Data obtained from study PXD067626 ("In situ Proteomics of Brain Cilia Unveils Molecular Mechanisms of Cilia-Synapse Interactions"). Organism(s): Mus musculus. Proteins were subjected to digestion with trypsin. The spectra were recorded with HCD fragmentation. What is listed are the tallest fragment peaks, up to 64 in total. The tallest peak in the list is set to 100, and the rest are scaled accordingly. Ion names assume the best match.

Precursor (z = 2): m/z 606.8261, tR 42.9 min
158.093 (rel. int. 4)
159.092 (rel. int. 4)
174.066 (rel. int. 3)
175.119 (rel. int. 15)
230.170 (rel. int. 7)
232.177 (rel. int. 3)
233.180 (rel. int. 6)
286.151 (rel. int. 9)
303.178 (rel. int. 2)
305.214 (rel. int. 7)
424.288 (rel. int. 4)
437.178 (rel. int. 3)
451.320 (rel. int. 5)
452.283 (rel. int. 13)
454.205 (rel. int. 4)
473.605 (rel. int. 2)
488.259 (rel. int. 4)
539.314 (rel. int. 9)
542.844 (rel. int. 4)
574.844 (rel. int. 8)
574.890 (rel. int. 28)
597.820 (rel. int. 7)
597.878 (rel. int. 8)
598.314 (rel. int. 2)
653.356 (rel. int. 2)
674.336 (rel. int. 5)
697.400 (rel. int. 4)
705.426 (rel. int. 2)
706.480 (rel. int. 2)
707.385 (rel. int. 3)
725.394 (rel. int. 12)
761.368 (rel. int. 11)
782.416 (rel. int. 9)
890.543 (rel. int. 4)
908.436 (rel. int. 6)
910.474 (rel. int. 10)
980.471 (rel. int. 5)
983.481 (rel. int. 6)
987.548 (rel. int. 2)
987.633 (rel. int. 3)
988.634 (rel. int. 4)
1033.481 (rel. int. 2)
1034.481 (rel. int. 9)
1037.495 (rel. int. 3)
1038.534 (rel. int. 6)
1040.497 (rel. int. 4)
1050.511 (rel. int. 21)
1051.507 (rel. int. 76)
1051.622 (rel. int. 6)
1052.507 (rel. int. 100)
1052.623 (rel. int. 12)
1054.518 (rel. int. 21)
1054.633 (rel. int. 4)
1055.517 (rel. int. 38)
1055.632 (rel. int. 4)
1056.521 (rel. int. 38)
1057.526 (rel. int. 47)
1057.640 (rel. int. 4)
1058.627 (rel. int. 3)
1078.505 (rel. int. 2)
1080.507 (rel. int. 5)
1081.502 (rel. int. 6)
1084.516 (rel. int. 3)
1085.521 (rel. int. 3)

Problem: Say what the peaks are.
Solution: y1 175.119, y2 303.178, y4 488.259, y5 674.336, y6 761.368, b1 452.283, b2 539.314, b3 725.394, b4 782.416, b5 910.474, b6 1038.534, y1-NH3 158.093, y2-NH3 286.151, b3-H2O 707.385, a1 424.288, a3 697.400, precursor-H2O++ 597.820, precursor-NH3++ 598.314, imm. W 159.092, whole tag 305.214

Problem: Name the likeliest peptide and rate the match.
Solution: (tmtpro)-FSWGQQR (99%)

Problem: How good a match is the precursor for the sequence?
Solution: Against the calculated m/z of 606.8259, the error is +0.4 ppm.

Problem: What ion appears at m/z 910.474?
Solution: Peak m/z 910.474 -> b5: the first 5 residues (FSWGQ), charge 1+.

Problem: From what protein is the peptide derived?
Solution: Ubiquitin carboxyl-terminal hydrolase 20 (Usp20, Q8C6M1), residues 333 to 339.

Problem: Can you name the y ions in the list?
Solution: y1, y2, y4, y5 and y6.